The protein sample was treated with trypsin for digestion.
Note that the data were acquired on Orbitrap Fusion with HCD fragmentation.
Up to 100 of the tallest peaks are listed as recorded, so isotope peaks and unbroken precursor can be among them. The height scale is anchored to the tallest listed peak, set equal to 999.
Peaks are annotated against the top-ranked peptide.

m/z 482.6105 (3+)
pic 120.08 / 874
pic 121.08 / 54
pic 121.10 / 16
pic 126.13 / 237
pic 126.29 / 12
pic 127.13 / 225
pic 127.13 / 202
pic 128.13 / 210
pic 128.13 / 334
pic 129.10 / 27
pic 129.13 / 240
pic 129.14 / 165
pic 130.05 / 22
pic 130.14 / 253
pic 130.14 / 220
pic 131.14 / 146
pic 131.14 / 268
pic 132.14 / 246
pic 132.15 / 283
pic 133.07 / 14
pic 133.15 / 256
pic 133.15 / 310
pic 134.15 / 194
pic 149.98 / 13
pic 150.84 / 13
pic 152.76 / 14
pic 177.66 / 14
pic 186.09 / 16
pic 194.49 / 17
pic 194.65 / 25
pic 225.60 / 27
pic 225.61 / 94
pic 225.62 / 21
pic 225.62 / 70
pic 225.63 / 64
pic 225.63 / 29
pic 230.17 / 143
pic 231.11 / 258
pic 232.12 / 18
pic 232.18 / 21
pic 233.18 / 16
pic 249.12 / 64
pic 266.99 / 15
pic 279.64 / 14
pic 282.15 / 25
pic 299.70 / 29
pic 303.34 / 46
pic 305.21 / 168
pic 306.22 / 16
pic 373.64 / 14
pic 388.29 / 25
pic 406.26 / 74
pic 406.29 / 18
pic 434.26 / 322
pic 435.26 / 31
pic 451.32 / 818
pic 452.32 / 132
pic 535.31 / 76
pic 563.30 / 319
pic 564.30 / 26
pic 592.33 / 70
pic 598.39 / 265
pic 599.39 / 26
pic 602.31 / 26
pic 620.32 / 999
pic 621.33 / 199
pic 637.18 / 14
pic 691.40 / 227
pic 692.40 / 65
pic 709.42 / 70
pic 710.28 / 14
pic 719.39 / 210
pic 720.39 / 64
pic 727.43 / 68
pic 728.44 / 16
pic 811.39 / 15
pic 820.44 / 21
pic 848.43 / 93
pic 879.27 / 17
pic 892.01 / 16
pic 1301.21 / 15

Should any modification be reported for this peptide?
Yes. The peptide carries the following: a TMTpro tag on the N-terminus and a TMTpro tag on K7.

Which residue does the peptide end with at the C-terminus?
Lysine, i.e. K.

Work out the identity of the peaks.
- immonium F, 120.08
- immonium F+i, 121.08
- reporter, 126.13
- reporter, 127.13
- reporter, 127.13
- reporter, 128.13
- reporter, 128.13
- reporter, 129.13
- reporter, 129.14
- reporter, 130.14
- reporter, 130.14
- reporter, 131.14
- reporter, 131.14
- reporter, 132.14
- reporter, 132.15
- reporter, 133.15
- reporter, 133.15
- reporter, 134.15
- y2²⁺, 299.70
- tag ion, 305.21
- tag ion+i, 306.22
- a1, 406.26
- b1, 434.26
- b1+i, 435.26
- y1, 451.32
- y1+i, 452.32
- a2, 535.31
- b2, 563.30
- b2+i, 564.30
- a3, 592.33
- y2, 598.39
- y2+i, 599.39
- b3-H2O, 602.31
- b3, 620.32
- b3+i, 621.33
- a4, 691.40
- a4+i, 692.40
- y3-H2O, 709.42
- b4, 719.39
- b4+i, 720.39
- y3, 727.43
- y3+i, 728.44
- a5, 820.44
- b5, 848.43

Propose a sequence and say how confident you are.
* (tmtpro)-EEGVEFK(tmtpro) (98%)